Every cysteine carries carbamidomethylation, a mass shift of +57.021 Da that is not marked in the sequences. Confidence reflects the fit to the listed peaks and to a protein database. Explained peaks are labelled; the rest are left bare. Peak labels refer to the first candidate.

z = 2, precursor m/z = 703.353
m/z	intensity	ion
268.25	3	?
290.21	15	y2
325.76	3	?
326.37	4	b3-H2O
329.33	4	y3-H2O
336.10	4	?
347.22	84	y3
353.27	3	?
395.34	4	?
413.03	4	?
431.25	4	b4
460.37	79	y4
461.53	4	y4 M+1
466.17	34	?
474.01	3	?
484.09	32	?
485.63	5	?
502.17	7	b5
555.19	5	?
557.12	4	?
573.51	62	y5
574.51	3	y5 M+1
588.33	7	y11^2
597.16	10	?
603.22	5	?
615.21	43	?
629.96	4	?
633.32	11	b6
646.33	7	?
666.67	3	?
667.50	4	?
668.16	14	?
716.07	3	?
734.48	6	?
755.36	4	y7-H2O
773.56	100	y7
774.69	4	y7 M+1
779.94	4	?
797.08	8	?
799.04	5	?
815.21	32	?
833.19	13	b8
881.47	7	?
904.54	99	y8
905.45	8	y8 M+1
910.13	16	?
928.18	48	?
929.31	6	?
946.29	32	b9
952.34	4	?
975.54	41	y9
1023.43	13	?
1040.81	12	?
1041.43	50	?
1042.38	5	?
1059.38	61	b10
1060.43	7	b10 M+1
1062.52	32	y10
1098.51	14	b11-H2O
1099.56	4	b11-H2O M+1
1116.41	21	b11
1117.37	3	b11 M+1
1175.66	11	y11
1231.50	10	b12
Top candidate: ETLSAMAEILGDR
Confidence: 99%
Modified residues: none | Cleavages seen: 10 of 12 | Protein: Ribosomal RNA small subunit methyltransferase I (rsmI, P37544) | Protein's organism: Bacillus subtilis | Order not fixed by the main ion series: E1-T2, A7-E8

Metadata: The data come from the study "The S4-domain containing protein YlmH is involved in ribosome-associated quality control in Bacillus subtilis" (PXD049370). Origin (species): Bacillus subtilis subsp. subtilis str. 168. Digestion enzyme: trypsin. Measured on Q Exactive Plus. Low-resolution MS/MS; allow 0.5 m/z on fragment masses.